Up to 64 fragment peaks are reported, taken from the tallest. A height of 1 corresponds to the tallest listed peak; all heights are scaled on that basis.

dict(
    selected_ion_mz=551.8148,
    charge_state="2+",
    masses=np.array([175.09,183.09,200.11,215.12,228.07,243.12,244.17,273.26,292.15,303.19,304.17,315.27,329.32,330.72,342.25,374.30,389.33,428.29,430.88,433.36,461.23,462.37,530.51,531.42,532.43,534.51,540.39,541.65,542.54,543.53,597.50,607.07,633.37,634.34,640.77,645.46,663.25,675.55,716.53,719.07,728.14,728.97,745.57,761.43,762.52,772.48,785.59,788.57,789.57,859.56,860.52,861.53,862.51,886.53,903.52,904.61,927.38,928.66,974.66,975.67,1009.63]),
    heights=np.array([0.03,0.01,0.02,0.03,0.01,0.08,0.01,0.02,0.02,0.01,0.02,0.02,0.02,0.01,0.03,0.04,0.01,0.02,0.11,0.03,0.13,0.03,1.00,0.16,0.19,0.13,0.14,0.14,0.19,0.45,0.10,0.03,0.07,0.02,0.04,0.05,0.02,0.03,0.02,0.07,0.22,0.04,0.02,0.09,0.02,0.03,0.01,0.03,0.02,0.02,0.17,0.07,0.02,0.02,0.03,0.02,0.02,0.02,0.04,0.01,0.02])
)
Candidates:
  KADIDLTK[Carbamyl]R, very likely, 85%
  anything else, long shot, 15%
Mods: carbamylation on K8; Formula: C46H83N15O16; Theoretical neutral mass: 1101.6142 Da; Precursor mass error: +0.7 ppm; Share of listed intensity explained: 6%; Measured neutral mass: 1101.615 Da; Residues whose order the peaks leave open: D5-K8
Peak annotations: 974.66 [y8] | 675.55 [y5] | 175.09 [y1] | 903.52 [y7] | 788.57 [y6] | 886.53 [y7-17] | 200.11 [b2] | 315.27 [b3] | 428.29 [b4] | 928.66 [b8] | 975.67 [y8 isotope]

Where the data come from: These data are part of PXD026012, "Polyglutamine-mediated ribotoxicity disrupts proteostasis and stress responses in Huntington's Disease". Organisms in this study: Homo sapiens and Mus musculus. Conditions of this sample: method: CID, ion trap MS/MS peak list (MaxQuant). The digestion used trypsin. Expect fragment mass errors of up to 0.5 m/z.